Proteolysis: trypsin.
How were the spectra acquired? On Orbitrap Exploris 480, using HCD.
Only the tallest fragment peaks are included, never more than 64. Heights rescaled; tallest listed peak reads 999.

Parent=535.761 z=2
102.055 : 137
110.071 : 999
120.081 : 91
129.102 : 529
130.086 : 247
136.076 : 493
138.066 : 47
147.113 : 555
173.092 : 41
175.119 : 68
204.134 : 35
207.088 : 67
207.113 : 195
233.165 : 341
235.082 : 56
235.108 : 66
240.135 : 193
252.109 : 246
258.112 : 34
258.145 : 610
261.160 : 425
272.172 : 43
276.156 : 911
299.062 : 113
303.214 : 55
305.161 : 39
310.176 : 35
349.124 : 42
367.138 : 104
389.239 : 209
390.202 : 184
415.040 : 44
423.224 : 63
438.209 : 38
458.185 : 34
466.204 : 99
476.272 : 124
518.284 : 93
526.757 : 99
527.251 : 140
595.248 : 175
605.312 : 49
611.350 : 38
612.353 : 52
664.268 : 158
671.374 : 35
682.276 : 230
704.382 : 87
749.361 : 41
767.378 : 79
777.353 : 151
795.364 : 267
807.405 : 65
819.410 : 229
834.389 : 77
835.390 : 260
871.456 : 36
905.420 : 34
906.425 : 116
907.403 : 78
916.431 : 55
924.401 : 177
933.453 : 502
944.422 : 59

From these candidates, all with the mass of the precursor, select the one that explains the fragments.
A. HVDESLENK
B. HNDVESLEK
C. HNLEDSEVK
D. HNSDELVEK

B, namely HNDVESLEK. The b and y ion matches total 6 for A, 15 for B, 5 for C and 7 for D.

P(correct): 99%
Ion assignments:
| m/z | ion |
|---|---|
| 102.055 | E immonium |
| 110.071 | H immonium |
| 129.102 | y1-H2O |
| 130.086 | y1-NH3 |
| 147.113 | y1 |
| 235.082 | b2-NH3 |
| 252.109 | b2 |
| 258.145 | y2-H2O |
| 276.156 | y2 |
| 349.124 | b3-H2O |
| 367.138 | b3 |
| 389.239 | y3 |
| 438.209 | a4 |
| 458.185 | int. NDVE |
| 466.204 | b4 |
| 476.272 | y4 |
| 526.757 | precursor-H2O²⁺ |
| 527.251 | precursor-NH3²⁺ |
| 595.248 | b5 |
| 605.312 | y5 |
| 664.268 | b6-H2O |
| 682.276 | b6 |
| 704.382 | y6 |
| 777.353 | b7-H2O |
| 795.364 | b7 |
| 819.410 | y7 |
| 916.431 | y8-NH3 |
| 924.401 | b8 |
| 933.453 | y8 |